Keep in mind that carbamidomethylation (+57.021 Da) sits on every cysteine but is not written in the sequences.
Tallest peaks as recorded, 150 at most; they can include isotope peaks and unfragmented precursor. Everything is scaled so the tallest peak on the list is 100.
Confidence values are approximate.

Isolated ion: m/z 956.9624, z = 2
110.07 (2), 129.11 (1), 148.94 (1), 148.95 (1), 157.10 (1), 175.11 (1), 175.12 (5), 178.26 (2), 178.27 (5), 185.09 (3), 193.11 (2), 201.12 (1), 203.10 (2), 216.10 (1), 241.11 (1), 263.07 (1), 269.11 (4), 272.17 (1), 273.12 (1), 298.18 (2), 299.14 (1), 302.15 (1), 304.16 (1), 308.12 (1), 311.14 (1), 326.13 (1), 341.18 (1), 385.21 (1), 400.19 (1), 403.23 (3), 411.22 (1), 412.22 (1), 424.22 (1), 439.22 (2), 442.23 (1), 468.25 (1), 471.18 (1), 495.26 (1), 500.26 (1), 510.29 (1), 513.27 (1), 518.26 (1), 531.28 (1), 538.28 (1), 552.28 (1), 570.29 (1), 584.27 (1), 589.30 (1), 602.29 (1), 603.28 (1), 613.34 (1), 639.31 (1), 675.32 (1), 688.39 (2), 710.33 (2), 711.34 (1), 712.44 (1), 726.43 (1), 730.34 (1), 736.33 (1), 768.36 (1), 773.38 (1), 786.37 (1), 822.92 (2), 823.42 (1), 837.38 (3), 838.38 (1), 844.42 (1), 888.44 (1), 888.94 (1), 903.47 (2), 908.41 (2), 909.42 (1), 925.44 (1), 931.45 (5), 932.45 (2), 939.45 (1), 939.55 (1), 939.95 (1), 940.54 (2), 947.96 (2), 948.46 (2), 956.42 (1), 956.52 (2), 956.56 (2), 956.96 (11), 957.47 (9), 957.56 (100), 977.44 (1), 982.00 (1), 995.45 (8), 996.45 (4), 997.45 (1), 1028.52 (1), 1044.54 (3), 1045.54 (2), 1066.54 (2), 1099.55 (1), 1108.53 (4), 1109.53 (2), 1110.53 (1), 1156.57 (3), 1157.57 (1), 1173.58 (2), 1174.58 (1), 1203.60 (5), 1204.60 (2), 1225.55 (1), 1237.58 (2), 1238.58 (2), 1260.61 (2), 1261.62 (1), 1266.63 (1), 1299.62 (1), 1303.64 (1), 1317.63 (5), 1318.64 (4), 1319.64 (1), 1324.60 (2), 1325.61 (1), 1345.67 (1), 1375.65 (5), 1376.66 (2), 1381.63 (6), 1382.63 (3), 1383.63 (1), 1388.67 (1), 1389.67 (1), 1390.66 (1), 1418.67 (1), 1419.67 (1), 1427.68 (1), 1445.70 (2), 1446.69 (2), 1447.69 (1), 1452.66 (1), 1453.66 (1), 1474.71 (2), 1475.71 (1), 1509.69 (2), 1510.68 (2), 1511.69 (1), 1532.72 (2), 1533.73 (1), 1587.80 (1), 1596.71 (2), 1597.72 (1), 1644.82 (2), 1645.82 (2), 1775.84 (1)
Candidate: HMGLVGDHYTNPMTLAR
Confidence: very strong, 99%
Elemental formula: C82H129N25O24S2; Mass error: +1.0 ppm; Matched intensity: 24%; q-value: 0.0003; From protein: Amidophosphoribosyltransferase (purF, P77935); Protein positions: 67-83; Neutral mass: 1911.910 Da; Order not shown by the fragments: G6-D7, T10-N11, P12-A16
Ion assignments:
956.96 precursor²⁺
957.47 precursor²⁺ iso1
175.12 y1
1375.65 y12
1203.60 y10
269.11 b2
822.92 y15²⁺
1066.54 y9
1376.66 y12 iso1
1204.60 y10 iso1
948.46 precursor-NH3²⁺
903.47 y8
1644.82 y15
439.22 b4
1474.71 y13
110.07 immonium H
1645.82 y15 iso1
688.39 y6
710.33 b7
947.96 precursor-H2O²⁺
888.94 y16²⁺ iso1
538.28 b5
411.22 a4
823.42 y15²⁺ iso1
888.44 y16²⁺
1475.71 y13 iso1
326.13 b3
308.12 b3-H2O
385.21 LVGD internal
1225.55 b11
510.29 a5
1587.80 y14
241.11 a2
711.34 b7 iso1
412.22 a4 iso1
1775.84 y16
Likely co-fragmented peptide: TTLSGAGSEISATM[Oxidation]ADVER, 2+, precursor 956.46. Ions: b2 203.10, y2 304.16, y3 403.23, y4 518.26, b6 531.28, y5 589.30, y6 736.33, y7 837.38, y8 908.41, y9 995.45, y10 1108.53, y11 1237.58, y12 1324.60, y13 1381.63, y14 1452.66, y15 1509.69, y16 1596.71

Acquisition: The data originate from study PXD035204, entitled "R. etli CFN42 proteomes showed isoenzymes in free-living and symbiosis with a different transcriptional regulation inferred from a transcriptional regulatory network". The analysed material came from Rhizobium etli CFN 42. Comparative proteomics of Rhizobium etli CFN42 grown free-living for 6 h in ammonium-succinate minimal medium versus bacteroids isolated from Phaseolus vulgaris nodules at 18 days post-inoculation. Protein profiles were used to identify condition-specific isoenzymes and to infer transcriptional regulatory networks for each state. Proteolysis was carried out with trypsin. Mass spectrometer: LTQ. Fragmentation method: HCD.